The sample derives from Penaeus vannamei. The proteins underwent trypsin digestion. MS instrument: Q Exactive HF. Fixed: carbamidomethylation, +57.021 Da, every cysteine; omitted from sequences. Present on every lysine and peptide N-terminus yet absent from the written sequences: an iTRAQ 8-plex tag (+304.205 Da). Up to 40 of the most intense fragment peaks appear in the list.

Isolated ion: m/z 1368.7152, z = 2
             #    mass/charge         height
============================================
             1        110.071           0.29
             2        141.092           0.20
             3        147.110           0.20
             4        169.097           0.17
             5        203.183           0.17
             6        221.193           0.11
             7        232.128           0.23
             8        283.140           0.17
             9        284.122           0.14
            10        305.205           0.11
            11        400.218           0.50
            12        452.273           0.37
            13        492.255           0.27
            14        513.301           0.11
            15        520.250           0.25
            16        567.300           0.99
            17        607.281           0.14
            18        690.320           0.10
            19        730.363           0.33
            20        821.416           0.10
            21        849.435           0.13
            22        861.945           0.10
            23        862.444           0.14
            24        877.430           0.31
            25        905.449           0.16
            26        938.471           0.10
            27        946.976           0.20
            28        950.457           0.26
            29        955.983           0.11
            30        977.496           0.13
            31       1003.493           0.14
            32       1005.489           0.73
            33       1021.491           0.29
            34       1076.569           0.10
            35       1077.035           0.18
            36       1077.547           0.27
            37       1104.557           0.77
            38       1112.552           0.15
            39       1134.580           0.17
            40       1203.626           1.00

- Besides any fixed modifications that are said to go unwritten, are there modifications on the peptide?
  Negative.

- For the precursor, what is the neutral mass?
  2735.416 Da, where the mass equals 2 times (m/z − 1.00728).

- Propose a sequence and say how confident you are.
  FDYFQVVPLDGHSTLEALPANV
Probability: 0.99

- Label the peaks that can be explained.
  110.071 -> imm H, 169.097 -> int(PA), 232.128 -> y2, 283.140 -> int(PAN), 400.218 -> y4, 452.273 -> b1, 513.301 -> y5, 520.250 -> int(PLDGH), 567.300 -> b2, 607.281 -> int(PLDGHS), 730.363 -> b3, 849.435 -> a4, 861.945 -> b12^2+, 862.444 -> b12^2+ iso1, 877.430 -> b4, 905.449 -> b13^2+, 946.976 -> b14-H2O^2+, 955.983 -> b14^2+, 977.496 -> a5, 1005.489 -> b5, 1076.569 -> a6, 1077.035 -> b16^2+, 1104.557 -> b6, 1112.552 -> b17^2+, 1134.580 -> y11-NH3, 1203.626 -> b7

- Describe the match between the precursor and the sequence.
  The expected m/z is 1368.7129, making the error +1.6 ppm.

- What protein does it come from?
  Putative chondroadherin-like protein (C7M84_004348, A0A423TKQ5), residues 114 to 135.

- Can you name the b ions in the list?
  b1, b2, b3, b4, b5, b6, b7, b12, b13, b14, b16 and b17.